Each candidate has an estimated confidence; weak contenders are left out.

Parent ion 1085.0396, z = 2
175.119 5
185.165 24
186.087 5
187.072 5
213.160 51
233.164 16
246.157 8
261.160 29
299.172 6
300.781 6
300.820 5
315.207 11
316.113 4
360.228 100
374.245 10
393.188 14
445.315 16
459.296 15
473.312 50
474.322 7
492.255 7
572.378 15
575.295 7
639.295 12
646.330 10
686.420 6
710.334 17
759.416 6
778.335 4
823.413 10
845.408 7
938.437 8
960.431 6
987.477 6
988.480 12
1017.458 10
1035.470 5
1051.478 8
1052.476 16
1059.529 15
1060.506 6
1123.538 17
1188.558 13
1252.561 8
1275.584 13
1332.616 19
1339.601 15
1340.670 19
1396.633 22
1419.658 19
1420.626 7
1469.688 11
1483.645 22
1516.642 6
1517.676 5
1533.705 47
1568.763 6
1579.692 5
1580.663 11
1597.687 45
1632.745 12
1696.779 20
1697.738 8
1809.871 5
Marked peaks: y1 at 175.119, y2 at 246.157, y3 at 393.188, y4 at 492.255, y5 at 639.295, y6 at 710.334, y7 at 823.413, y8 at 938.437, y9 at 1052.476, y10 at 1123.538, y11 at 1252.561, y12 at 1339.601, y13 at 1396.633, y14 at 1483.645, y15 at 1597.687, y16 at 1696.779, y17 at 1809.871, b2 at 213.160, b3 at 360.228, b4 at 473.312, b5 at 572.378, b6 at 686.420, y5-CH4SO at 575.295, y6-CH4SO at 646.330, y7-CH4SO at 759.416, y9-NH3 at 1035.470, y10-CH4SO at 1059.529, y13-CH4SO at 1332.616, y14-CH4SO at 1419.658, y15-CH4SO at 1533.705, y15-H2O at 1579.692, y15-NH3 at 1580.663, a2 at 185.165, a4 at 445.315, internal AN at 186.087, internal IF-CO at 233.164, internal IF at 261.160, internal IFL at 374.245
Peptide: VIFLVNSGSEANDLAM(ox)VM(ox)AR, almost certain, 99%
PTMs: oxidation on M16 and oxidation on M18; Theoretical neutral mass: 2168.0606 Da; Precursor error: +1.9 ppm; Intensity explained: 77%; Backbone bonds with an ion: 18 of 19; From protein: Alanine--glyoxylate aminotransferase 2, mitochondrial (Agxt2, Q64565); Protein positions: 161-180; Order not shown by the fragments: V1-I2

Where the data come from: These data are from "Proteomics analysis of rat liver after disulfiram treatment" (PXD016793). The analysed material came from Rattus norvegicus. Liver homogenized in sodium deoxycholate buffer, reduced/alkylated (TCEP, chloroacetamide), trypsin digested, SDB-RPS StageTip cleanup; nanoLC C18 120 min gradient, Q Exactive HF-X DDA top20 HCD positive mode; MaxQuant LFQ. Sample conditions: strain: Sprague-Dawley; material: liver; treatment: none (standard diet alone); dose: 0 mg/kg body weight; medium: standard diet; time: 12 weeks. Protein digestion was performed with trypsin. Tandem mass spectra were obtained by HCD.